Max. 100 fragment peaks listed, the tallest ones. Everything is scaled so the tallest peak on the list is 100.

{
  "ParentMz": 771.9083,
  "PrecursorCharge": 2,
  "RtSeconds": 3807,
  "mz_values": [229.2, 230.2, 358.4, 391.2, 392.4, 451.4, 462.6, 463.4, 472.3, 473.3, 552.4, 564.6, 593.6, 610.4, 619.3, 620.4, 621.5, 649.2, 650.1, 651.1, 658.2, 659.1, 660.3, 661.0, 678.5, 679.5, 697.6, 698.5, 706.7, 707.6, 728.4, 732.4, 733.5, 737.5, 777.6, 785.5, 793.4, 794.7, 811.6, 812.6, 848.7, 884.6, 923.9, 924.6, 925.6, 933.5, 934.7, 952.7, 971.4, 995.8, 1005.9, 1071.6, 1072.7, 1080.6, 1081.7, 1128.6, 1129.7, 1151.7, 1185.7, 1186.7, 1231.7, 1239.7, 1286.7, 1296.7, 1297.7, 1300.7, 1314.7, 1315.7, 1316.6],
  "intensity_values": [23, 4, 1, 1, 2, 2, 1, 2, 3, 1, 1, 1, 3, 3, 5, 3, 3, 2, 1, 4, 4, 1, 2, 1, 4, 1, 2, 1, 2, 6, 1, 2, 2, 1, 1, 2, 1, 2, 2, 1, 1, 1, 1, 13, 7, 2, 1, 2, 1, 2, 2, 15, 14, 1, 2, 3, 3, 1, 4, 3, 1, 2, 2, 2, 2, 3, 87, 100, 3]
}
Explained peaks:
229.2 → y2
472.3 → y5
473.3 → y5 13C
610.4 → b3
619.3 → y6
620.4 → y6 13C
811.6 → b5
812.6 → b5 13C
924.6 → b6
925.6 → b6 13C
1071.6 → b7
1128.6 → b8
1129.7 → b8 13C
1185.7 → b9
1186.7 → b9 13C
1297.7 → b10-NH3
1314.7 → b10
Proposed sequence: (+304.21)-SAFSNLFGGEPL
Certainty: 0.99
Mods: an iTRAQ 8-plex tag on the N-terminus
Matched intensity: 46%
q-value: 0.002
Protein: Transferrin receptor protein 1 (Tfrc, Q99376)
Protein positions: 7-18
Peptide ends: one end was not made by the enzyme

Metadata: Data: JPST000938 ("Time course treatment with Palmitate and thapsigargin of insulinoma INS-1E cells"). The sample comes from Rattus rattus. Conditions of this sample: material: INS-1E insulinoma cells; strain: INS-1E. Digestion was done with trypsin. MS/MS on LTQ Orbitrap Velos, fragmentation by CID. Fragment tolerance: 0.5 m/z.